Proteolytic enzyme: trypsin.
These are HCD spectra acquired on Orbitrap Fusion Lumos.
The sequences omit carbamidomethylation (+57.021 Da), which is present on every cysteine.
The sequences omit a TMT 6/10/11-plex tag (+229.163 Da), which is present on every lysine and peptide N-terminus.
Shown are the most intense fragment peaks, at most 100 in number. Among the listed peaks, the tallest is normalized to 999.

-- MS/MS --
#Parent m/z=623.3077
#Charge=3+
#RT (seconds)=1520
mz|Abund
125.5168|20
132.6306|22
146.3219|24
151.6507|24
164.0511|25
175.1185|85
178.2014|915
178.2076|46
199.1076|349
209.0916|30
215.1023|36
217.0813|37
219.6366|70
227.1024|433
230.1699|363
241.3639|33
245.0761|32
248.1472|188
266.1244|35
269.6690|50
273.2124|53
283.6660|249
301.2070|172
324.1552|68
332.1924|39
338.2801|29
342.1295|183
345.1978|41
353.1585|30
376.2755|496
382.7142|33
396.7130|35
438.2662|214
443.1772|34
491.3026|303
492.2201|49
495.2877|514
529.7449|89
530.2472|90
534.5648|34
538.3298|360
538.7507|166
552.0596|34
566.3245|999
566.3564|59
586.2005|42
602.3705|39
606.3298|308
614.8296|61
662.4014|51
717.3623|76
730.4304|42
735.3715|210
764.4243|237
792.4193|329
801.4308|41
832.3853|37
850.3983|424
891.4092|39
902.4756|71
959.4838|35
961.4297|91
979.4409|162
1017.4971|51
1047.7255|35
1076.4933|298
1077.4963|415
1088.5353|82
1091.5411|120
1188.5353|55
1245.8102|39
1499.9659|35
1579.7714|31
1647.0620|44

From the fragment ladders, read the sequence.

A precursor at m/z 623.3077 with charge 3+ means a neutral mass of 1866.901 Da.

y series from the C-terminal end, starting value H2O + H+ (19.018):
y1 376.2755: +357.2577 = K(+229.16)
y2 491.3026: +115.0271 = D
y3 606.3298: +115.0272 = D
y4 735.3715: +129.0417 = E
y5 850.3983: +115.0268 = D
y6 979.4409: +129.0426 = E
y7 1076.4933: +97.0524 = P
Gap between the last y ion and the whole peptide (MH+): 791.42 = a gap, left open

The b ions, taken from the N-terminus, build up from a proton (1.007):
b1 301.2070: +300.1997 = A with the terminal +229.16
b2 438.2662: +137.0592 = H
b3 495.2877: +57.0215 = G
b4 566.3245: +71.0368 = A
b6 792.4193: +226.0948 = a gap that fits E + P (order open)

So far the sequence reads AHGA(226.0948 Da)PEDEDDK, with masses in place of the unread parts.

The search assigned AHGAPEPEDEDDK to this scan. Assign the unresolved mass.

PE weighs 226.095, for the gap of 226.0948.
The whole peptide comes to 1866.900 Da, against 1866.901 measured.

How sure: 0.99
What each peak is:
mz,ion
376.2755,y1
491.3026,y2
606.3298,y3
735.3715,y4
850.3983,y5
979.4409,y6
1076.4933,y7
538.7507,y7²⁺
301.2070,b1
438.2662,b2
219.6366,b2²⁺
495.2877,b3
248.1472,b3²⁺
566.3245,b4
283.6660,b4²⁺
332.1924,b5²⁺
792.4193,b6
396.7130,b6²⁺
717.3623,y4-H2O
832.3853,y5-H2O
961.4297,y6-H2O
529.7449,y7-H2O²⁺
273.2124,a1
538.3298,a4
764.4243,a6
199.1076,int(PE-CO)
209.0916,int(PE-H2O)
217.0813,int(ED-CO)
227.1024,int(PE)
245.0761,int(ED)
266.1244,int(HGA)
324.1552,int(PEP)
342.1295,int(PED)
586.2005,int(PEDED)
230.1699,intact tag
530.2472,y7-H2O²⁺ iso1